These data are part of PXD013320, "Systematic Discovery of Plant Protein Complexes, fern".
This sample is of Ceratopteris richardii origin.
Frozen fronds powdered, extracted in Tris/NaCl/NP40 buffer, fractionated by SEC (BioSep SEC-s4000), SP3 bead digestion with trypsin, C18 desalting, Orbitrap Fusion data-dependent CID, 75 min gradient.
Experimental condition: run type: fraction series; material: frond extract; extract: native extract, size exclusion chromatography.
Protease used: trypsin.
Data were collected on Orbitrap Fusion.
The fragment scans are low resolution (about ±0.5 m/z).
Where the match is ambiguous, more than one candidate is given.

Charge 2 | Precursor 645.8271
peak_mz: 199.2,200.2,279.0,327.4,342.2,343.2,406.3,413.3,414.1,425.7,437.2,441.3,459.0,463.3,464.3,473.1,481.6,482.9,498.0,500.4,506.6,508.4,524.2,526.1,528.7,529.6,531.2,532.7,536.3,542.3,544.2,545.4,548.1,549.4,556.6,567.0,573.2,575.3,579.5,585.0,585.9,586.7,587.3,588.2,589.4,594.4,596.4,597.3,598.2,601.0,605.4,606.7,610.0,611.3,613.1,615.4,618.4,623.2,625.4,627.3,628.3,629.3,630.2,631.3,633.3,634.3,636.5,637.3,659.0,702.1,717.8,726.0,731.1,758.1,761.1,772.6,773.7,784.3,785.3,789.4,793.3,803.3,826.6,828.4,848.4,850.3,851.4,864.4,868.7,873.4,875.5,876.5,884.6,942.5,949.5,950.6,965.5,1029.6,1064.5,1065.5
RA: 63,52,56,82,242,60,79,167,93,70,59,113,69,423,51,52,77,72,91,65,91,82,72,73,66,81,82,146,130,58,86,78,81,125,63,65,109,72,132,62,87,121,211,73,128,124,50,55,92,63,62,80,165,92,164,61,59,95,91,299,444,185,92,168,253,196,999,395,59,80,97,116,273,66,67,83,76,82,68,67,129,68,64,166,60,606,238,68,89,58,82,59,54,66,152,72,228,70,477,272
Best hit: IIDVGC(+57.02)GIGGSSR, probability 99%
Mods: carbamidomethylation on C6; Formula: C52H91N17O19S; Bond coverage: 10 of 12; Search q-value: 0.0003; Precursor neutral mass: 1289.640 Da
Fragment ions:
199.2 → a2
342.2 → b3
406.3 → y4
413.3 → a4
425.7 → y9^2
441.3 → b4
463.3 → y5
464.3 → y5 iso1
589.4 → y12^2
615.4 → y7-H2O
633.3 → y7
636.5 → precursor-H2O^2
793.3 → y8
828.4 → b8
850.3 → y9
851.4 → y9 iso1
942.5 → b10
949.5 → y10
950.6 → y10 iso1
1029.6 → b11
1064.5 → y11
1065.5 → y11 iso1